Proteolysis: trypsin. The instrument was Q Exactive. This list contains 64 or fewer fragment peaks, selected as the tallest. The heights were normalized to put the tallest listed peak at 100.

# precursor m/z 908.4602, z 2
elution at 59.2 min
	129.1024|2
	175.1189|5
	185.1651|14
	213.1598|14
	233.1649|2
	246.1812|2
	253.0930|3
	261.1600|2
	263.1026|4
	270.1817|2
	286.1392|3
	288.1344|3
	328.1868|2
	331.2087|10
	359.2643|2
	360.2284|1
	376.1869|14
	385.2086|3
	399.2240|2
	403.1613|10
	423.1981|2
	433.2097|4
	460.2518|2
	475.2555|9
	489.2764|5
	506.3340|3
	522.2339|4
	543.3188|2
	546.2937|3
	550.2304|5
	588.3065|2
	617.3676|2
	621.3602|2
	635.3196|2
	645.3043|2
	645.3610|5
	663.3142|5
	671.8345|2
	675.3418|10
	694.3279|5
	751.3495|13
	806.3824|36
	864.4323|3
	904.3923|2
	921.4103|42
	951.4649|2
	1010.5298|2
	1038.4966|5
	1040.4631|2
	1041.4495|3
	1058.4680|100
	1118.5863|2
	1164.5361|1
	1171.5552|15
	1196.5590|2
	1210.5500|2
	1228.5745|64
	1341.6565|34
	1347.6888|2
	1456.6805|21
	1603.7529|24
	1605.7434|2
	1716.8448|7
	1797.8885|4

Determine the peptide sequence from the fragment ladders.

Precursor: m/z 908.4602; charge: 2+; neutral mass: 1814.906 Da.

From a start of water plus a proton (19.018), the y ions read from the C-terminal end:
y1 175.1189: +156.1011 = R
y 331.2087: +156.0898 = tentatively R, or G + V, order unknown
y 460.2518: +129.0431 = E
y 588.3065: +128.0547 = Q
y 675.3418: +87.0353 = S
y 806.3824: +131.0406 = M
y 921.4103: +115.0279 = D
y 1058.4680: +137.0577 = H
y 1171.5552: +113.0872 = L/I
y 1228.5745: +57.0193 = G
y 1341.6565: +113.0820 = L/I
y 1456.6805: +115.0240 = D
y 1603.7529: +147.0724 = F
y 1716.8448: +113.0919 = L/I
The gap from the last y ion to the whole peptide (MH+) is 99.07, which corresponds to V

From a start of one proton (1.007), the b ions read from the N-terminal end:
b2 213.1598: +212.1525 = tentatively L/I + V, order unknown
b3 360.2284: +147.0686 = F
b4 475.2555: +115.0271 = D
b6 645.3610: +170.1055 = tentatively A + V, or G + L/I, order unknown
b 1010.5298: +365.1688 = a gap of unknown composition

These singly charged ions give only part of the sequence: VLFDLGLHDMSQE<gap 156.0898>R. I and L are not distinguished.

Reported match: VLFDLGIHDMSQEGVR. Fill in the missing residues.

Gap 156.0898 -> GV (156.090)
Calculated mass 1814.899 Da; observed 1814.906 Da.

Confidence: 99%
Matched peaks:
175.1189	y1
185.1651	a2
213.1598	b2
233.1649	int. LF-CO
253.0930	int. HD
261.1600	int. LF
263.1026	int. FD
286.1392	int. DLG
331.2087	y3
360.2284	b3
376.1869	int. LFD
399.2240	int. DLGI
423.1981	int. GIHD
433.2097	int. FDLG
460.2518	y4
475.2555	b4
588.3065	y5
617.3676	a6
645.3610	b6
675.3418	y6
806.3824	y7
921.4103	y8
1010.5298	b9
1040.4631	y9-H2O
1041.4495	y9-NH3
1058.4680	y9
1171.5552	y10
1228.5745	y11
1341.6565	y12
1456.6805	y13
1603.7529	y14
1716.8448	y15